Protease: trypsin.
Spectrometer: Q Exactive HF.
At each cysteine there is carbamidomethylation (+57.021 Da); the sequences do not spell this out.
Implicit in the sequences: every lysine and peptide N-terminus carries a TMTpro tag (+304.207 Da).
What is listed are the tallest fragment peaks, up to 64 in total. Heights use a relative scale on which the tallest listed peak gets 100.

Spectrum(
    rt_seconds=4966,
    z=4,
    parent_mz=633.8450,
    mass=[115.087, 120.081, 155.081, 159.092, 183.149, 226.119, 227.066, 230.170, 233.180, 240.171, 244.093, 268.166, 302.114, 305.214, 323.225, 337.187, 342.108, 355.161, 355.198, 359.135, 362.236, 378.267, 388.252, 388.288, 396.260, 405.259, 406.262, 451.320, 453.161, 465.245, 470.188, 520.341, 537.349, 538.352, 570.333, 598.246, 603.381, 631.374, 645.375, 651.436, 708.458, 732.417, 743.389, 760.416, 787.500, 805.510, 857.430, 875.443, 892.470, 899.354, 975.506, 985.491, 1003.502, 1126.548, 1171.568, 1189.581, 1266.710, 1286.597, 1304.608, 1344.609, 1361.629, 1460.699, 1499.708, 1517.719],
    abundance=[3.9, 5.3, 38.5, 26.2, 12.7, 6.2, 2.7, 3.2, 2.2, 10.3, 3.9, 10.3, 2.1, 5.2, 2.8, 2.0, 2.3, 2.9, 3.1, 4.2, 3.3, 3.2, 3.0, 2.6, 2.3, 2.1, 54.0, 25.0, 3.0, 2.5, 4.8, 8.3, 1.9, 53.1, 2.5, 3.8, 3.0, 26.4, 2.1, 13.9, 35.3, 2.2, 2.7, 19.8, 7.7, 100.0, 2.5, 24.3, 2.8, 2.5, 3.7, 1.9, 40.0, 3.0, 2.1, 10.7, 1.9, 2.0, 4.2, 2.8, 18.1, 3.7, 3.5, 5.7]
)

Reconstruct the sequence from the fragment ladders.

The precursor sits at m/z 633.8450 with charge 4+, so the neutral mass is 2531.351 Da.

y-ion ladder, read starting at the C-terminus, from H2O plus a proton (19.018):
y1 451.320: +432.302 = K(+304.21)
y2 538.352: +87.032 = S
y3 651.436: +113.084 = L/I
y4 708.458: +57.022 = G
y5 805.510: +97.052 = P
From: last y ion; to: whole peptide (MH+); difference: 1726.85 = an open gap

Here is the b series, read from the N-terminus and starting from a proton (1.007):
b1 406.262: +405.255 = T with the terminal +304.21
b3 631.374: +225.112 = a mass that would fit P + Q
b4 760.416: +129.042 = E
b5 875.443: +115.027 = D
b6 1003.502: +128.059 = Q
b7 1189.581: +186.079 = W
b8 1304.608: +115.027 = D
b9 1361.629: +57.021 = G
b10 1460.699: +99.070 = V
b11 1517.719: +57.020 = G

Joining the ladders at b 1517.719 and y 805.510: 210.14 = a mass that would fit L/I + P

What the steps support is T[225.112]EDQWDGVG[210.14]PGLSK; they leave the rest open. I and L are not distinguished.

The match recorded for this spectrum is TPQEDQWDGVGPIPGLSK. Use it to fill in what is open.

- PQ: calculated 225.111, observed 225.112
- PI: calculated 210.137, observed 210.14
The whole peptide comes to 2531.352 Da, against 2531.351 measured.

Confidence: 0.99
Marked peaks: 155.08 int GP, 159.09 immonium W, 226.12 int PQ, 244.09 int DQ, 268.17 int GPI, 302.11 int WD, 305.21 tag ion, 355.16 int PQE, 355.20 int PGLS, 359.14 int WDG, 378.27 a1, 406.26 b1, 451.32 y1, 470.19 int PQED, 520.34 y2-H2O, 538.35 y2, 598.25 int PQEDQ, 603.38 a3, 631.37 b3, 651.44 y3, 708.46 y4, 732.42 a4, 743.39 b4-NH3, 760.42 b4, 787.50 y5-H2O, 805.51 y5, 857.43 b5-H2O, 875.44 b5, 975.51 a6, 985.49 b6-H2O, 1003.50 b6, 1171.57 b7-H2O, 1189.58 b7, 1286.60 b8-H2O, 1304.61 b8, 1344.61 b9-NH3, 1361.63 b9, 1460.70 b10, 1499.71 b11-H2O, 1517.72 b11